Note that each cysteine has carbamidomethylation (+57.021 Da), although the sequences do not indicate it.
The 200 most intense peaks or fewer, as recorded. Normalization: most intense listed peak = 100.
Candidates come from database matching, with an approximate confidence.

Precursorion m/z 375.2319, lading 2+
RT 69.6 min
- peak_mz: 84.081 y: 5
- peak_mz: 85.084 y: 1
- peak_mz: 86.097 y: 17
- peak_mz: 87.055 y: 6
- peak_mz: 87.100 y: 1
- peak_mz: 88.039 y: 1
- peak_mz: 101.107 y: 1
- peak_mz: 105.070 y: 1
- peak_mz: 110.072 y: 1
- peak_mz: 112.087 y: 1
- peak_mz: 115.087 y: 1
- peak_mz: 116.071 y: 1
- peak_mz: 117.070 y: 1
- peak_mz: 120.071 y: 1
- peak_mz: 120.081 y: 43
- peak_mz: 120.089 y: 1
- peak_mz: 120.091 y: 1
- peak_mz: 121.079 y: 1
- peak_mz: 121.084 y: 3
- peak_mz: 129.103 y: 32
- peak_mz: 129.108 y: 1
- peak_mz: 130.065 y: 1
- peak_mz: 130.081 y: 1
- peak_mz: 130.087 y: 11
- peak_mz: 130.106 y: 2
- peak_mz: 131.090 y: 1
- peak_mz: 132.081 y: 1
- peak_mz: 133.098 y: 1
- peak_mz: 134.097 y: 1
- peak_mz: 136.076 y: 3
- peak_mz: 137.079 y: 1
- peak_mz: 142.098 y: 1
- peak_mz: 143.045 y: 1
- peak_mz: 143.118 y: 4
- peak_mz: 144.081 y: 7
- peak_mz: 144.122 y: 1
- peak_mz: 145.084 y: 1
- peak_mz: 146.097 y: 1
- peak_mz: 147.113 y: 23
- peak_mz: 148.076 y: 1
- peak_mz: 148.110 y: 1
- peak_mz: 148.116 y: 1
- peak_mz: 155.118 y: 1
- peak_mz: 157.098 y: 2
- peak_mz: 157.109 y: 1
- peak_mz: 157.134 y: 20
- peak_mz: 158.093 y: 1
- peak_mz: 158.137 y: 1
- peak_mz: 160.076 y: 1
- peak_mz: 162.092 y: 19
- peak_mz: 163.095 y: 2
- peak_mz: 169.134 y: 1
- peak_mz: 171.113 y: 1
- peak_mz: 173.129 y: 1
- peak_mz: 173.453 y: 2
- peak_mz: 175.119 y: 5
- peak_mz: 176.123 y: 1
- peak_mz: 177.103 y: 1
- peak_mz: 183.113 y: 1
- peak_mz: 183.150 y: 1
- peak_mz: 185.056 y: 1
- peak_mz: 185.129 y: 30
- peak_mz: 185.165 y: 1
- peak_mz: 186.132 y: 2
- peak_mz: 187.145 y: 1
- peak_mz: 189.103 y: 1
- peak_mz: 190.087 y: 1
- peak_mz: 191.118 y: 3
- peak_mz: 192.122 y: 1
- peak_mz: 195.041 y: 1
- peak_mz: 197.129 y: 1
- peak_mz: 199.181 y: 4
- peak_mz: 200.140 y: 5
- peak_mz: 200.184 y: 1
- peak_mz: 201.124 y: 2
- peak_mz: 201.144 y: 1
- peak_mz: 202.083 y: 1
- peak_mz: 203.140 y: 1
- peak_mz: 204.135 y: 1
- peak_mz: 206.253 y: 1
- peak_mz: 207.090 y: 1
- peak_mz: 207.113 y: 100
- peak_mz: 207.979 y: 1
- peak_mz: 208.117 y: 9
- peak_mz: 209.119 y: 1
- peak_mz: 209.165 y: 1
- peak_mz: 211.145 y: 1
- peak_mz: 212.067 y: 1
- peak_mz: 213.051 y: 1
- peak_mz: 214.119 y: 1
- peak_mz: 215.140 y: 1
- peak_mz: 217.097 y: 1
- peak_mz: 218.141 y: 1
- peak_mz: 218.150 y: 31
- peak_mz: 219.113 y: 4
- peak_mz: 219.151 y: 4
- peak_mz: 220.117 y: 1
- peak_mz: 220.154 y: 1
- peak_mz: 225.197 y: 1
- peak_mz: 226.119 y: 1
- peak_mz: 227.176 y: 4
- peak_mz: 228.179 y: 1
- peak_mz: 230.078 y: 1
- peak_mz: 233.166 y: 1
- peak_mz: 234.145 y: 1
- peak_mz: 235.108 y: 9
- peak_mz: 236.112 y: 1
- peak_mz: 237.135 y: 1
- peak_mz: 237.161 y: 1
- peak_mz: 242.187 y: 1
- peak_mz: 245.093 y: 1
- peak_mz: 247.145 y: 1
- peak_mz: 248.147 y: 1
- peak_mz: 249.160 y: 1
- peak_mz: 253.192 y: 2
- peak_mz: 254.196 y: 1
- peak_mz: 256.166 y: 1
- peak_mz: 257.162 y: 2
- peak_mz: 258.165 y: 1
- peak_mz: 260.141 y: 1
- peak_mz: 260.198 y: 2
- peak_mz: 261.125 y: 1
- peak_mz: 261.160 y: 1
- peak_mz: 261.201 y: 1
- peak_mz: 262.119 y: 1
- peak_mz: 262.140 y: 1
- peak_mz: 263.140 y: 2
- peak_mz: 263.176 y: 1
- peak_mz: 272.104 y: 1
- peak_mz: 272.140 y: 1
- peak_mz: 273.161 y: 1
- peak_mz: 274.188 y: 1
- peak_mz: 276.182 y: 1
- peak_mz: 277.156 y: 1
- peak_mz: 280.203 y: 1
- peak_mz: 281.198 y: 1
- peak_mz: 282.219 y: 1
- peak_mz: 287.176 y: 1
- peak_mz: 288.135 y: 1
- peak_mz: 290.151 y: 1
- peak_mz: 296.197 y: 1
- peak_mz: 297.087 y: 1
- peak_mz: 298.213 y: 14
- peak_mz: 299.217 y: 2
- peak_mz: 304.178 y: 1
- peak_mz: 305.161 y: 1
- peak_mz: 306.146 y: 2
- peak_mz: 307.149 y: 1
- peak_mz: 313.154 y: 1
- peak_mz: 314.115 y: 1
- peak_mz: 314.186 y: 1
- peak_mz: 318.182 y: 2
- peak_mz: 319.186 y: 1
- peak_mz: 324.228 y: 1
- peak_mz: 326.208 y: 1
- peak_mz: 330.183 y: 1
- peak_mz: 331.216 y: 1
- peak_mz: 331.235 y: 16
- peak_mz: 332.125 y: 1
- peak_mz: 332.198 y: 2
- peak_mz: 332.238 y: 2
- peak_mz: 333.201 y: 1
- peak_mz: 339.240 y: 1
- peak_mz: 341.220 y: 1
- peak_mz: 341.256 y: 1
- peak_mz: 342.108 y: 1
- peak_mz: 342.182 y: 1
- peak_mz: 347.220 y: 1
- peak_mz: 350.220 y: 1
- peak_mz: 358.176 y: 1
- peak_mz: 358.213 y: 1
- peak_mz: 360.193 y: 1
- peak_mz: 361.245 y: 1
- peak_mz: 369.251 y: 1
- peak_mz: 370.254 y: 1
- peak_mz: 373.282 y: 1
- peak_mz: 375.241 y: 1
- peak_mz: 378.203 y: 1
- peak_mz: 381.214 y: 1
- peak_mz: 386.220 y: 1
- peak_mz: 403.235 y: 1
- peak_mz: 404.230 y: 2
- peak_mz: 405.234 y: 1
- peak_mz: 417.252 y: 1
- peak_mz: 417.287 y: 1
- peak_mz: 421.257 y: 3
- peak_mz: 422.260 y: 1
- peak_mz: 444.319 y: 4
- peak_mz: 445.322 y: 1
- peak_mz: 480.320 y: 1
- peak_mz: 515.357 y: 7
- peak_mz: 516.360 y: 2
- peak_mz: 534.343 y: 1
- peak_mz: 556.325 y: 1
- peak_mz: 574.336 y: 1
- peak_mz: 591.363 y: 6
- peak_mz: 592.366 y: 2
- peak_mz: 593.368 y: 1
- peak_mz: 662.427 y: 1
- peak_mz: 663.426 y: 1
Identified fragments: 147.11: y1 +K; 218.15: y2 +A; 331.24: y3 +L; 444.32: y4 +I; 515.36: y5 +A; 662.43: y6 +F; 235.11: b2 +SF; 306.15: b3 +A; 129.10: y1-H2O; 130.09: y1-NH3; 200.14: y2-H2O; 201.12: y2-NH3; 217.10: b2-H2O; 288.14: b3-H2O; 207.11: a2; 157.13: internal AI-CO; 185.13: internal AI; 191.12: internal FA-CO; 199.18: internal IL-CO; 219.11: internal FA; 227.18: internal IL; 298.21: internal AIL; 332.20: internal FAI; 369.25: internal AILA; 84.08: K-NH3 immonium; 86.10: L/I immonium; 101.11: K immonium; 120.08: F immonium; 85.08: K-NH3 immonium isotope; 87.10: L/I immonium isotope; 131.09: y1-NH3 isotope; 148.12: y1 isotope; 158.14: internal AI-CO isotope; 186.13: internal AI isotope; 192.12: internal FA-CO isotope; 200.18: internal IL-CO isotope; 201.14: y2-H2O isotope; 208.12: a2 isotope; 209.12: a2 2nd isotope; 219.15: y2 isotope; 220.12: internal FA isotope; 220.15: y2 2nd isotope; 228.18: internal IL isotope; 236.11: b2 isotope; 299.22: internal AIL isotope; 307.15: b3 isotope; 332.24: y3 isotope; 333.20: internal FAI isotope; 370.25: internal AILA isotope; 445.32: y4 isotope; 516.36: y5 isotope; 663.43: y6 isotope
Sequence: SFAILAK
P(correct): 0.50
Next best: SFAIIAK (confidence 0.50)
These differ only by I and L, which have the same mass.
Another precursor seems to contribute: GVGIFVR/2 at m/z 374.23, with 157.10: b2; 175.12: y1; 214.12: b3; 274.19: y2; 421.26: y3; 534.34: y4; 591.36: y5

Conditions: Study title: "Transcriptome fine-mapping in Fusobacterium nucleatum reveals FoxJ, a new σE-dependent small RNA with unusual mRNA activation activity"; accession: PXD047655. The sample derives from Fusobacterium nucleatum subsp. nucleatum ATCC 23726. The sample: strain: ATCC 23726; material: cells; genome: NZ_CP028109.1. Enzyme used for proteolysis: trypsin. The instrument in this experiment was Orbitrap Fusion; ions were fragmented by HCD.